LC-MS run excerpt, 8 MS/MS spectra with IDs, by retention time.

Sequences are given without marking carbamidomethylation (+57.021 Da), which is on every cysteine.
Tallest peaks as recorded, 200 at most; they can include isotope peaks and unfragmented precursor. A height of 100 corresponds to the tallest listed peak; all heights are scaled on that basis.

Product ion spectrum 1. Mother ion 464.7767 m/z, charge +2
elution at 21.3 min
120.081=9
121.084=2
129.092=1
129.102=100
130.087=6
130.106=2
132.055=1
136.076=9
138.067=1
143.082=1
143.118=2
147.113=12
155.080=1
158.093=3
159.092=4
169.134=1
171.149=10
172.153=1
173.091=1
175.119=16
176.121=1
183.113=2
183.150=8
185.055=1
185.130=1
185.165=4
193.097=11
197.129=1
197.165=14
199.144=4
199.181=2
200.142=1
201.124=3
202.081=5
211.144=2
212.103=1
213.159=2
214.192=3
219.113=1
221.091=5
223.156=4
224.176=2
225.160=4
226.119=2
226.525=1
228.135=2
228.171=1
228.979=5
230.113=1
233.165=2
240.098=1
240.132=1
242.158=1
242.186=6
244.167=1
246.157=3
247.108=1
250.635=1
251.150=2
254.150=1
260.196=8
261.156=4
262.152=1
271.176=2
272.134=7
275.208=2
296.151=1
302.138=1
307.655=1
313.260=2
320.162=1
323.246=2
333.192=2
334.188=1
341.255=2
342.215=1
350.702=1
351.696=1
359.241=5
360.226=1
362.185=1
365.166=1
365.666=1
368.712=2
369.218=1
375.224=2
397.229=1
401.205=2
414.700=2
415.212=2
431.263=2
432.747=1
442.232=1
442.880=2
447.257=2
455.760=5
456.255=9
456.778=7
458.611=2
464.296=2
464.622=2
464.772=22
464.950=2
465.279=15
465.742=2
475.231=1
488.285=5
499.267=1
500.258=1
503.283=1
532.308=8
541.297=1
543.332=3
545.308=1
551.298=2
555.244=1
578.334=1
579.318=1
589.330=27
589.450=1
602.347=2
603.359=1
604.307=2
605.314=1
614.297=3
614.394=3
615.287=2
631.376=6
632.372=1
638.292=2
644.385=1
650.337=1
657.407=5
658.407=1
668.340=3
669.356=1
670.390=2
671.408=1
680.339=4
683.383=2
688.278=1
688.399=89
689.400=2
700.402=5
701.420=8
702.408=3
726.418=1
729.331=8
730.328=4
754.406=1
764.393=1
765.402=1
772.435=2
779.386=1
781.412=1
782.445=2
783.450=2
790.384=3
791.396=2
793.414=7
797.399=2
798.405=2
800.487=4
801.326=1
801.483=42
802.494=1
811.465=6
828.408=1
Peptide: QVVVENLK (confidence 0.90)
Intensity explained: 21%
Measured neutral mass: 927.539 Da
Ion assignments: y1-H2O (129.102), y1-NH3 (130.087), y1-H2O+i (130.106), y1 (147.113), a2 (200.142), b2 (228.135), y2-H2O (242.186), y2 (260.196), y4 (503.283), y5 (602.347), b6 (669.356), y6 (701.420), b7 (782.445), b7+i (783.450), y7 (800.487)

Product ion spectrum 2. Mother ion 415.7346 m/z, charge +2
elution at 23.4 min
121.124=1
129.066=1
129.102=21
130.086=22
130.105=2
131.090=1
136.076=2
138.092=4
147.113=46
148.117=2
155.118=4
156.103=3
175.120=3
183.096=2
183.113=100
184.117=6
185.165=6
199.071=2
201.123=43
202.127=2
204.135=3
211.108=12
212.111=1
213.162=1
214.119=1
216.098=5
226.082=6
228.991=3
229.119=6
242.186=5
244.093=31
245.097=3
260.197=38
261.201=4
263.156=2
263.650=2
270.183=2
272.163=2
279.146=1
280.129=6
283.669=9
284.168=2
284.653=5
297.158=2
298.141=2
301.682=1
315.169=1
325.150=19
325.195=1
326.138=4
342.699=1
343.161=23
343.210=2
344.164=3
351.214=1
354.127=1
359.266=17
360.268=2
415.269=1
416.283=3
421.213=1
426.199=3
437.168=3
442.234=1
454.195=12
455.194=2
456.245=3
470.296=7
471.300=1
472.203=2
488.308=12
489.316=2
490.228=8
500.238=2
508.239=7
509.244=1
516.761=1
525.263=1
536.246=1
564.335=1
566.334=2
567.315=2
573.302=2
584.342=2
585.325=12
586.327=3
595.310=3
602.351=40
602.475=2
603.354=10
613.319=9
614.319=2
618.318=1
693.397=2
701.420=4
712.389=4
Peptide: EVNEVLK (confidence 0.99)
Intensity explained: 65%
Measured neutral mass: 829.455 Da
Ion assignments: y1-H2O (129.102), y1-NH3 (130.086), y1-H2O+i (130.105), y1-NH3+i (131.090), y1 (147.113), y1+i (148.117), int(VL-CO) (185.165), a2 (201.123), a2+i (202.127), b2-H2O (211.108), b2-H2O+i (212.111), int(VL) (213.162), int(VN) (214.119), int(NE-CO) (216.098), int(NE-H2O) (226.082), b2 (229.119), y2-H2O (242.186), int(NE) (244.093), int(NE)+i (245.097), y2 (260.197), y2+i (261.201), y5^2 (301.682), a3 (315.169), b3-H2O (325.150), b3-NH3 (326.138), y6-NH3^2 (342.699), b3 (343.161), b3+i (344.164), y6^2 (351.214), y3 (359.266), y3+i (360.268), b4-H2O (454.195), b4-H2O+i (455.194), int(NEVL) (456.245), y4-H2O (470.296), y4-H2O+i (471.300), b4 (472.203), y4 (488.308), y4+i (489.316), y5-H2O (584.342), y5-NH3 (585.325), y5-NH3+i (586.327), y5 (602.351), y5+i (603.354), y6 (701.420)

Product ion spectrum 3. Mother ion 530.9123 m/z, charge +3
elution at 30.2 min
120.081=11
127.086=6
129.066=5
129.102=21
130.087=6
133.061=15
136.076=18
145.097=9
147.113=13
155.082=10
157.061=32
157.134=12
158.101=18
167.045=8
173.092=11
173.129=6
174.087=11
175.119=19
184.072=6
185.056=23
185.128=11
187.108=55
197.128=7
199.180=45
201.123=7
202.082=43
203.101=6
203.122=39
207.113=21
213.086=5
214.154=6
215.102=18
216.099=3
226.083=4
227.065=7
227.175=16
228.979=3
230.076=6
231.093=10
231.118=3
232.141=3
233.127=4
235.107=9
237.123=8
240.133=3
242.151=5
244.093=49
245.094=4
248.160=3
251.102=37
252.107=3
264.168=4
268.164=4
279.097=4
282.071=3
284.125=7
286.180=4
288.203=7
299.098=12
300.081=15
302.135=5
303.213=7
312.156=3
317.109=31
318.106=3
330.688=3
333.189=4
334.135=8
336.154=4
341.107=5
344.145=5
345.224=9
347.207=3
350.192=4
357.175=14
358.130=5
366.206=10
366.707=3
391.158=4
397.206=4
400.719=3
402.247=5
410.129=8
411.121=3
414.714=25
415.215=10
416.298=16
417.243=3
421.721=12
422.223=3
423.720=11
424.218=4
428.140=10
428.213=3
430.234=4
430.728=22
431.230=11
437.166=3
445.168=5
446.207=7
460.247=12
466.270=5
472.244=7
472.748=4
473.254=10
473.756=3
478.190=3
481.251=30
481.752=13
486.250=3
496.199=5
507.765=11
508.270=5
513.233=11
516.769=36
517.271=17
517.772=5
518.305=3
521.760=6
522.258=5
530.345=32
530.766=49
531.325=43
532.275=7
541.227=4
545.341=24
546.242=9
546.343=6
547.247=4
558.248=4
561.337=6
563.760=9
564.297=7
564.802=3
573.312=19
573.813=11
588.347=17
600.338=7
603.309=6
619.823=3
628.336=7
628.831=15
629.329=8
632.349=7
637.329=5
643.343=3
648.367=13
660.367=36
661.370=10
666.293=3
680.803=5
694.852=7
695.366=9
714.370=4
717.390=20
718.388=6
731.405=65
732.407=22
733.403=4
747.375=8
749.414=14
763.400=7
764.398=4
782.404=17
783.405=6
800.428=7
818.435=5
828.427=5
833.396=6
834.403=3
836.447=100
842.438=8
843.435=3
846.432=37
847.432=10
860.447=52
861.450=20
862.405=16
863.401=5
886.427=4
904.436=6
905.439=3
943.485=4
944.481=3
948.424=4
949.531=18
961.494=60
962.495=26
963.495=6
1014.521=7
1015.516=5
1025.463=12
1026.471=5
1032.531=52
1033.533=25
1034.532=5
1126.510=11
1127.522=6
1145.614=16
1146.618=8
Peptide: MVSFTYDDNGKTGR (confidence 0.90)
Intensity explained: 8%
Measured neutral mass: 1589.715 Da
Ion assignments: imm. F (120.081), imm. Y (136.076), y1 (175.119), a2 (203.122), b2 (231.118), y2 (232.141), y3 (333.189), y9^2 (513.233), y5 (518.305), y10^2 (563.760), y6 (632.349), y12^2 (680.803), y7 (747.375), y8 (862.405), y8+i (863.401), y9 (1025.463), y9+i (1026.471), y10 (1126.510), y10+i (1127.522)

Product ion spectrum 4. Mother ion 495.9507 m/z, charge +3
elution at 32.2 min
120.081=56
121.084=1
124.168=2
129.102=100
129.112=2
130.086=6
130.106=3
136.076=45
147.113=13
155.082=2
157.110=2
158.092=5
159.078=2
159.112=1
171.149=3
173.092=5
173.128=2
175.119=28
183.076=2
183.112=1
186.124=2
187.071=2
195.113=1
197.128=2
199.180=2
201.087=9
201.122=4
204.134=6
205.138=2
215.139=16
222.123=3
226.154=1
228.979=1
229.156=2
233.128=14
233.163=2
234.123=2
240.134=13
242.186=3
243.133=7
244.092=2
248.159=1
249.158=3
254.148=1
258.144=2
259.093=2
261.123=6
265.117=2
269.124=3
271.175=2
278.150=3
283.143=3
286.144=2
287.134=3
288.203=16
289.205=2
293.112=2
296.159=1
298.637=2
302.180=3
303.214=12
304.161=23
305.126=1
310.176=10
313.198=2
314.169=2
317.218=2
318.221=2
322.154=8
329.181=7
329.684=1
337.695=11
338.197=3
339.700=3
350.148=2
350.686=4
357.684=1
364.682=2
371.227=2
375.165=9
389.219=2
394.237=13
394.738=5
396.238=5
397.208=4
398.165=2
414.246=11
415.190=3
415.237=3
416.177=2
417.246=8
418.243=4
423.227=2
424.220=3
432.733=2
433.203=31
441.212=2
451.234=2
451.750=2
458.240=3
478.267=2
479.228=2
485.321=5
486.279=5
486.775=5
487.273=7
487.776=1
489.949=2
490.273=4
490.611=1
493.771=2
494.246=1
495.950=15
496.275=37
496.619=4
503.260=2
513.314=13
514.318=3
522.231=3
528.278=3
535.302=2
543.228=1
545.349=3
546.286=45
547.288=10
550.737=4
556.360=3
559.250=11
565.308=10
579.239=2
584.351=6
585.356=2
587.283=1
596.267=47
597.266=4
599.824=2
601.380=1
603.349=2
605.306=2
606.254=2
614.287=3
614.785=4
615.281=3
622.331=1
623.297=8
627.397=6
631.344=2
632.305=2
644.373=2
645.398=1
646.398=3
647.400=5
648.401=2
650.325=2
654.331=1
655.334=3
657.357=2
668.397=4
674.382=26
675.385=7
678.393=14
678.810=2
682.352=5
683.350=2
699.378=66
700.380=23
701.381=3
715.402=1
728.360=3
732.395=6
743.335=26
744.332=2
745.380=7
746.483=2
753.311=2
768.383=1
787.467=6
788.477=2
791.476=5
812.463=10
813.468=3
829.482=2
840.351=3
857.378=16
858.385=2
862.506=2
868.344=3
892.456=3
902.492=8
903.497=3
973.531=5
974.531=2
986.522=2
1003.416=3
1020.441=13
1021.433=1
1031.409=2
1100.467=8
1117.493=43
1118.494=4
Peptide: RGVTVADLKEEIR (confidence 0.99)
Intensity explained: 33%
Measured neutral mass: 1484.830 Da
Ion assignments: a1 (129.112), y1-NH3 (158.092), y1 (175.119), int(GVT-H2O) (240.134), b5-H2O^2 (248.159), int(GVT) (258.144), y2-NH3 (271.175), y2 (288.203), y2+i (289.205), b3 (313.198), y5-NH3^2 (329.181), y5-NH3^2+i (329.684), y5^2 (337.695), y5^2+i (338.197), y6^2 (394.237), y6^2+i (394.738), b4-H2O (396.238), b4 (414.246), y3 (417.246), y7^2 (451.750), y8-H2O^2 (478.267), a5 (485.321), y8^2 (487.273), y8^2+i (487.776), parent-H2O^3 (489.949), parent-NH3^3 (490.273), parent-NH3^3+i (490.611), parent^3 (495.950), b5 (513.314), b5+i (514.318), y4-H2O (528.278), b10^2 (535.302), y4 (546.286), y4+i (547.288), a6 (556.360), b6 (584.351), b6+i (585.356), b11^2 (599.824), y5-NH3 (657.357), y5 (674.382), y5+i (675.385), b7-NH3 (682.352), b7-NH3+i (683.350), b7 (699.378), b7+i (700.380), b7+2i (701.381), y6 (787.467), y6+i (788.477), b8 (812.463), b8+i (813.468), y7 (902.492), y7+i (903.497), y8 (973.531), y8+i (974.531)
Likely interfering peptide: LEKPYNFYEER (3+), giving b2 (243.133), y2 (304.161), b3 (371.227), y3 (433.203), y4 (596.267), b5 (631.344), y5 (743.335), y6 (857.378), b7 (892.456), y7 (1020.441), y8 (1117.493)

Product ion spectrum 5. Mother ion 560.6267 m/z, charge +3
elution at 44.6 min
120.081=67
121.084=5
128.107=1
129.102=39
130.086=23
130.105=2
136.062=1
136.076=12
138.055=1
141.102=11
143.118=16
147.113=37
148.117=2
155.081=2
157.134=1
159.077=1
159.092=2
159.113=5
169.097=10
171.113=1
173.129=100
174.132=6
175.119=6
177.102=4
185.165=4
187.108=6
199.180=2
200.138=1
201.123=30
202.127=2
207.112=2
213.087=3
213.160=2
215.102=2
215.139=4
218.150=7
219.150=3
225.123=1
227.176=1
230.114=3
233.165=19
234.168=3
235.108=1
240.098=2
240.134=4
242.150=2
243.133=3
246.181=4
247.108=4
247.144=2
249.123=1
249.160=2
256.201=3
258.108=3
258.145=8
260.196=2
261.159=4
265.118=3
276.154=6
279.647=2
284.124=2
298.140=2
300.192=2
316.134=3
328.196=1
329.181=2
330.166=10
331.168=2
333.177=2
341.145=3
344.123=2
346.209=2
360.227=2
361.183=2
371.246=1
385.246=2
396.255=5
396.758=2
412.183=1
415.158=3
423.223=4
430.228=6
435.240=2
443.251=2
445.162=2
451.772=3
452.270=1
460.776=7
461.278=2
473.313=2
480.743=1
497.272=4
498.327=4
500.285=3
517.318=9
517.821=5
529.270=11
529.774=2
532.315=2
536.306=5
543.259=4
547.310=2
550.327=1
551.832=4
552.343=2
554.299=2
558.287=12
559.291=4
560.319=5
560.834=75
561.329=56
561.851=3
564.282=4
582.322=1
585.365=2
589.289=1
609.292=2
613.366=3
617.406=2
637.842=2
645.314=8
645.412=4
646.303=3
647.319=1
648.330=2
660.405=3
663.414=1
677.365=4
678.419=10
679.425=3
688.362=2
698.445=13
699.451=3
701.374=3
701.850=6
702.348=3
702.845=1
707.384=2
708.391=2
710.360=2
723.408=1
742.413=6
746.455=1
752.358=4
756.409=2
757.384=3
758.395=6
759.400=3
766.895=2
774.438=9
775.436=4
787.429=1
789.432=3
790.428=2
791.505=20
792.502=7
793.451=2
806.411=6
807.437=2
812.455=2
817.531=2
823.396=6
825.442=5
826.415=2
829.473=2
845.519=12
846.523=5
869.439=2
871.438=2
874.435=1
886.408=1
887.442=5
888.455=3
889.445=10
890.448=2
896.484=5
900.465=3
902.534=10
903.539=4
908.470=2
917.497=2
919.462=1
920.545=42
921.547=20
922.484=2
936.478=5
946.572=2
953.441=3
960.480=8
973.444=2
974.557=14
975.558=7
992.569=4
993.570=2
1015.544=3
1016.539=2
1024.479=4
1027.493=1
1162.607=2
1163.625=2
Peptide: FLQEFKELSPDQAK (confidence 0.99)
Intensity explained: 27%
Measured neutral mass: 1678.858 Da
Ion assignments: imm. F (120.081), imm. F+i (121.084), y1-H2O (129.102), y1-NH3 (130.086), y1-H2O+i (130.105), y1 (147.113), y1+i (148.117), y2-H2O (200.138), y2-NH3 (201.123), y2-NH3+i (202.127), y2 (218.150), a2 (233.165), a2+i (234.168), b2 (261.159), y5^2 (279.647), y3-H2O (328.196), y3-NH3 (329.181), int(ELS) (330.166), int(ELS)+i (331.168), int(PDQ) (341.145), y3 (346.209), int(PDQA) (412.183), y5 (558.287), y5+i (559.291), y6 (645.314), b5-H2O (647.319), y12-NH3^2 (701.850), y12-NH3^2+i (702.348), y12-NH3^2+2i (702.845), y12^2 (710.360), y7 (758.395), y7+i (759.400), y13^2 (766.895), y8-H2O (869.439), y8 (887.442), y9 (1015.544), y9+i (1016.539), y10 (1162.607)

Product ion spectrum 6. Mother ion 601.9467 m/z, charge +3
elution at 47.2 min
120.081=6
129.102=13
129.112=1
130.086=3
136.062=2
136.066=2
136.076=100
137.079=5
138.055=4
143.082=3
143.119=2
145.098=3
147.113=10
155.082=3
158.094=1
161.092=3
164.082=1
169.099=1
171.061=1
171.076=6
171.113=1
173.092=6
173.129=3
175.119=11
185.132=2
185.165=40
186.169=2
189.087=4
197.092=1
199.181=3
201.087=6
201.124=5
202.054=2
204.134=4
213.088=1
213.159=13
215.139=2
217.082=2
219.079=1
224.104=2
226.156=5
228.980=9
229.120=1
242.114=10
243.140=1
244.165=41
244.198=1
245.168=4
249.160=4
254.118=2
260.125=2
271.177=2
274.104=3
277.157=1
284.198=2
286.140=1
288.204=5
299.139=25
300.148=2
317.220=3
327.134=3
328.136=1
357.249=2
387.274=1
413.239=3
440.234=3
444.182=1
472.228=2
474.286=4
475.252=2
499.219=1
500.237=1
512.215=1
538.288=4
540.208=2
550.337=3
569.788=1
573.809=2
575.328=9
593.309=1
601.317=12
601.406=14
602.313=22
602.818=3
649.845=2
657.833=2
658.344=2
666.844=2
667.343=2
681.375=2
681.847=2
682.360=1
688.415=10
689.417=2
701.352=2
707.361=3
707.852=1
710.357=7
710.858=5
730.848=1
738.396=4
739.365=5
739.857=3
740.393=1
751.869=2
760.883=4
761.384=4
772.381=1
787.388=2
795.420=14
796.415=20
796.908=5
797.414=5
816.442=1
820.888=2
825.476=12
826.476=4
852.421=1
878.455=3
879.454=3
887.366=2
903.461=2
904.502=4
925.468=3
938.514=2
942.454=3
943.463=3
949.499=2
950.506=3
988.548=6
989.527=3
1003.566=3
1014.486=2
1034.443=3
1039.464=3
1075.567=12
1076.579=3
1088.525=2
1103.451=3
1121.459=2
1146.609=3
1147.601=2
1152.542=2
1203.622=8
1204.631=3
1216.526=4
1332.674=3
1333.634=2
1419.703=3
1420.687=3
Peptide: YYDGETHSM[Oxidation]LFSIPK (confidence 0.99)
Intensity explained: 34%
Measured neutral mass: 1802.818 Da
Ion assignments: imm. F (120.081), y1-H2O (129.102), y1-NH3 (130.086), imm. Y (136.076), imm. Y+i (137.079), y1 (147.113), y2-H2O (226.156), y2 (244.165), y2+i (245.168), a2 (299.139), b2 (327.134), b2+i (328.136), y3 (357.249), y9^2 (538.288), y12-CH4SO^2 (649.845), y12^2 (681.847), y13-CH4SO^2 (707.361), y13-NH3^2 (730.848), y13^2 (739.365), y14^2 (820.888), y8 (938.514), y9 (1075.567), y9+i (1076.579)
Likely interfering peptide: VIATSEGASYHLTWLR (3+), giving y1 (175.119), b2 (213.159), b3 (284.198), y2 (288.204), y3 (474.286), b7 (658.344), y5 (688.415), y6 (825.476), y7 (988.548), y9 (1146.609), y11 (1332.674), y12 (1419.703)

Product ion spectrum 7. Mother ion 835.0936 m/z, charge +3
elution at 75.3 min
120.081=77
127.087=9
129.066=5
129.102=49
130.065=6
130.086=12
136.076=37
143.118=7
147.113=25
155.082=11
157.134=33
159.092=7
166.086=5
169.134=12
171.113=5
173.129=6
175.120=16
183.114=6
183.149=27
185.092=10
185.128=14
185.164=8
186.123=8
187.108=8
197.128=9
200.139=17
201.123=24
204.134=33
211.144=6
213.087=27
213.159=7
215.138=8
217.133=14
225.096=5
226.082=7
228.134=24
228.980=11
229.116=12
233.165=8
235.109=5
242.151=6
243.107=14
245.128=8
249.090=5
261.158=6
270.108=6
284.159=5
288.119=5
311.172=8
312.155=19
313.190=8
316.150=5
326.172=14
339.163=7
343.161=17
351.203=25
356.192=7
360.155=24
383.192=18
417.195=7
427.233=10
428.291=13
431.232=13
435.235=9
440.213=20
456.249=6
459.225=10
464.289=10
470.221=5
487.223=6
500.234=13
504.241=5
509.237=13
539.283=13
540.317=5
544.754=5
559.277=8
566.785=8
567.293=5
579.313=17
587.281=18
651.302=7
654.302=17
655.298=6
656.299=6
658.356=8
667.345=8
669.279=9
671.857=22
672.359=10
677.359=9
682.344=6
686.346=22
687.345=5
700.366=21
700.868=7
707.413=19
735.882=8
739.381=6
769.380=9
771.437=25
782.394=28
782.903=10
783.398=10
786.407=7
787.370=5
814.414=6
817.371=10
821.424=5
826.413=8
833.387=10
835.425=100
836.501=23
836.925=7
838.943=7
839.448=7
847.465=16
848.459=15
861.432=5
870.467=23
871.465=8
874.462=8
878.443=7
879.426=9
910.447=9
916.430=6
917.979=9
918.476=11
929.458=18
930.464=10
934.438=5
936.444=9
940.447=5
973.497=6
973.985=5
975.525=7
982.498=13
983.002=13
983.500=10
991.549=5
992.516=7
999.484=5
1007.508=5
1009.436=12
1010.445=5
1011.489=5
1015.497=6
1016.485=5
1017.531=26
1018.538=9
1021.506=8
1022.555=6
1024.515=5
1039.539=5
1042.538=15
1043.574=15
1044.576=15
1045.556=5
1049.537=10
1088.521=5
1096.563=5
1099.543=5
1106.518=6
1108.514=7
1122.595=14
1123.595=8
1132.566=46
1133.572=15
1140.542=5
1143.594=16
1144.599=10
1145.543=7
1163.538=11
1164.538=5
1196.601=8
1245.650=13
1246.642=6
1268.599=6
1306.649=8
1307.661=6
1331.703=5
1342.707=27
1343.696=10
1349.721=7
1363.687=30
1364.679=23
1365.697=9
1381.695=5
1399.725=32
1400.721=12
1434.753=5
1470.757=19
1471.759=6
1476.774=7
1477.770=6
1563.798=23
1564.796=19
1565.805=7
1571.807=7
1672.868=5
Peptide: FHEELLGNAEQIFQGLELPYR (confidence 0.90)
Intensity explained: 13%
Measured neutral mass: 2502.259 Da
Ion assignments: imm. F (120.081), imm. Y (136.076), y1 (175.120), y3 (435.235), b5 (656.299), y5 (677.359), b12-H2O^2 (682.344), b6 (769.380), b7 (826.413), y7 (847.465), b8 (940.447), y8 (975.525), a9 (983.500), b9 (1011.489), y18^2 (1045.556), y9 (1122.595), y9+i (1123.595), b10 (1140.542), b11 (1268.599), y13 (1563.798), y13+i (1564.796), y13+2i (1565.805)

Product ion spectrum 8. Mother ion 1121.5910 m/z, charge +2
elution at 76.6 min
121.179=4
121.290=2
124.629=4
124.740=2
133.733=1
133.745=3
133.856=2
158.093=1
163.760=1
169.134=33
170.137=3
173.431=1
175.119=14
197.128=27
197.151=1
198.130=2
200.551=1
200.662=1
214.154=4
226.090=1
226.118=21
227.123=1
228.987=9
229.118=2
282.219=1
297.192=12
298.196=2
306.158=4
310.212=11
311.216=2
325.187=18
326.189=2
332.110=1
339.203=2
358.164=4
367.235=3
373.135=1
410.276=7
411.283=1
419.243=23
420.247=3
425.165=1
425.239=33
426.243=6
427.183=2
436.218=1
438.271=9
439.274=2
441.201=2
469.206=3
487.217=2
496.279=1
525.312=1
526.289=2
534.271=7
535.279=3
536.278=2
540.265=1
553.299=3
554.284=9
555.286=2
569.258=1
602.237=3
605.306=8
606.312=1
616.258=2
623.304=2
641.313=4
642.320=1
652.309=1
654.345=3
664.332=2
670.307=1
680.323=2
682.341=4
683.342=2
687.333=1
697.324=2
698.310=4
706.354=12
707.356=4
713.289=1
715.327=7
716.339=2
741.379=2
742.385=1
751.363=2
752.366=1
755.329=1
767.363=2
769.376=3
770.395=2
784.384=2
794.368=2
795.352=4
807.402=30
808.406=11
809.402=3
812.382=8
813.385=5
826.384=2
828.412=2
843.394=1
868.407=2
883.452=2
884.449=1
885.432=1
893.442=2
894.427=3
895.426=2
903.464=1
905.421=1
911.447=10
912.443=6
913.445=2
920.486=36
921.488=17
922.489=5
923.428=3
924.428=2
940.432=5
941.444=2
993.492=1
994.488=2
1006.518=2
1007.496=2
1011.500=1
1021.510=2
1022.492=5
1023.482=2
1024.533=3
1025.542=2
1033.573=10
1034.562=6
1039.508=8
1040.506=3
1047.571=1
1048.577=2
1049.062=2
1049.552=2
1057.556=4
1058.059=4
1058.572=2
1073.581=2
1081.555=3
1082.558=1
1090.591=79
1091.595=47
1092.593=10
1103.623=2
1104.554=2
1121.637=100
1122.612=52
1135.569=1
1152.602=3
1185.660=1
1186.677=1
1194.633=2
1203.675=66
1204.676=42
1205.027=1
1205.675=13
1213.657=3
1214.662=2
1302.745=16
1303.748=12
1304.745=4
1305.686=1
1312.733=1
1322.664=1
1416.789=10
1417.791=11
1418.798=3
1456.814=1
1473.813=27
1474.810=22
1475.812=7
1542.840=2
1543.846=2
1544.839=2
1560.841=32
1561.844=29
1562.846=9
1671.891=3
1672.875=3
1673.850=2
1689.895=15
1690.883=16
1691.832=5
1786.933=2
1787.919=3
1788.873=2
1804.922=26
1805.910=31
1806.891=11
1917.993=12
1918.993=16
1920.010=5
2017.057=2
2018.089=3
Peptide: GAPVLDESGNVIGIITTADLMR (confidence 0.99)
Intensity explained: 71%
Measured neutral mass: 2241.167 Da
Ion assignments: y1-NH3 (158.093), int(PV-CO) (169.134), int(PV-CO)+i (170.137), y1 (175.119), int(PV) (197.128), int(PV)+i (198.130), b3 (226.118), b3+i (227.123), int(LD) (229.118), a4 (297.192), a4+i (298.196), y2 (306.158), int(PVL) (310.212), int(PVL)+i (311.216), b4 (325.187), b4+i (326.189), int(DES) (332.110), int(LDE) (358.164), a5 (410.276), a5+i (411.283), y3 (419.243), y3+i (420.247), int(PVLD) (425.239), int(PVLD)+i (426.243), b5 (438.271), b5+i (439.274), y4 (534.271), y4+i (535.279), y4+2i (536.278), b6 (553.299), int(PVLDE) (554.284), int(PVLDE)+i (555.286), y5 (605.306), y5+i (606.312), int(PVLDES) (641.313), int(PVLDES)+i (642.320), a7 (654.345), b7-H2O (664.332), b7 (682.341), b7+i (683.342), y6 (706.354), y6+i (707.356), a8 (741.379), a8+i (742.385), b8-H2O (751.363), b8-H2O+i (752.366), b8 (769.376), y7 (807.402), y7+i (808.406), y8-NH3 (903.464), a10 (912.443), a10+i (913.445), y8 (920.486), y8+i (921.488), y8+2i (922.489), b10 (940.432), y9 (1033.573), b11 (1039.508), b11+i (1040.506), y20^2 (1057.556), y20^2+i (1058.059), y10 (1090.591), y10+i (1091.595), y10+2i (1092.593), b12-NH3 (1135.569), b12 (1152.602), y11-H2O (1185.660), y11 (1203.675), y11+i (1204.676), y11+2i (1205.675), y12 (1302.745), y12+i (1303.748), y12+2i (1304.745), y13 (1416.789), y13+i (1417.791), y13+2i (1418.798), y14 (1473.813), y14+i (1474.810), y14+2i (1475.812), y15-H2O (1542.840), y15-H2O+i (1543.846), y15-H2O+2i (1544.839), y15 (1560.841), y15+i (1561.844), y15+2i (1562.846), y16-H2O (1671.891), y16 (1689.895), y17 (1804.922), y17+i (1805.910), y18 (1917.993), b20-H2O (1918.993), b20-H2O+i (1920.010), y19 (2017.057)

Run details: Enzyme used for proteolysis: trypsin. The instrument in this experiment was Orbitrap Exploris 480; ions were fragmented by HCD.